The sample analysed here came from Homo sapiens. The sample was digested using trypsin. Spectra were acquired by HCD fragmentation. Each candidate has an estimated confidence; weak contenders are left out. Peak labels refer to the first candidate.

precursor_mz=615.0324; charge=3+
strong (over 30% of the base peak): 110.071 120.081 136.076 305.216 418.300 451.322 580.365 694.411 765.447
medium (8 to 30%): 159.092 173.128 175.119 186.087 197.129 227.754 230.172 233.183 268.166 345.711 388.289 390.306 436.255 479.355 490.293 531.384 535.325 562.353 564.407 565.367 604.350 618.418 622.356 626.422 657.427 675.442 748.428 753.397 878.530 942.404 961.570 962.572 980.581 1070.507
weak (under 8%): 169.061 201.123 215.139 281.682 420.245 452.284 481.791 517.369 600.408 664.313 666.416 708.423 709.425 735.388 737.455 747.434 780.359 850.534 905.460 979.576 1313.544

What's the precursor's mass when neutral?
A neutral mass of 1842.075 Da follows from (m/z − 1.00728) × 3.

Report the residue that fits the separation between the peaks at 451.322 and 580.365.
Gap 129.043: glutamate (E), residue mass 129.043.

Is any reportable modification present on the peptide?
Yes. To report: a TMTpro tag on the N-terminus and a TMTpro tag on K11.

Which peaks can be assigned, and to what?
y1 451.32; y2 580.37; y3 708.42; b1 418.30; b2 565.37; b3 694.41; b4 765.45; b5 878.53; b6 979.58; y2-H2O 562.35; y2-H2O++ 281.68; y3-H2O++ 345.71; b4-H2O 747.43; b6-H2O 961.57; a1 390.31; a3 666.42; a4 737.46; a5 850.53; TV-CO internal 173.13; GQ internal 186.09; LT-H2O internal 197.13; TV internal 201.12; LT internal 215.14; imm. F 120.08; intact tag 305.22; b6-H2O 13C 962.57

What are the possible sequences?
[TMTpro]-LFEALTVGQEK[TMTpro]
Certainty: confident
Other possibilities: none found